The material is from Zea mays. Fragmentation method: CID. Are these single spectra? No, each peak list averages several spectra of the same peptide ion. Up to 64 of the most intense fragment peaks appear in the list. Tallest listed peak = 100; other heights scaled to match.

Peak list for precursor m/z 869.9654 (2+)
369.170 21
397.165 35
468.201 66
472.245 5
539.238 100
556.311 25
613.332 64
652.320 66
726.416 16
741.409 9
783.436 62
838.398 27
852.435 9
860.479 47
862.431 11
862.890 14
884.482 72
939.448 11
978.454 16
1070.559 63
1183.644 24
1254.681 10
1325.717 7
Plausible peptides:
1. QEGVAALWTGLGPNVAR [firm]
Elemental formula: C77H123N23O23
Theoretical neutral mass: 1737.9162 Da
Bonds covered: 10 of 16
Assignments: 397.17 [b4-NH3], 468.20 [b5-NH3], 472.25 [int. ALWT], 539.24 [b6-NH3], 556.31 [y5], 613.33 [y6], 652.32 [b7-NH3], 726.42 [y7], 741.41 [y15²⁺], 783.44 [y8], 838.40 [b8-NH3], 884.48 [y9], 939.45 [b9-NH3], 1070.56 [y10], 1183.64 [y11], 1254.68 [y12], 1325.72 [y13]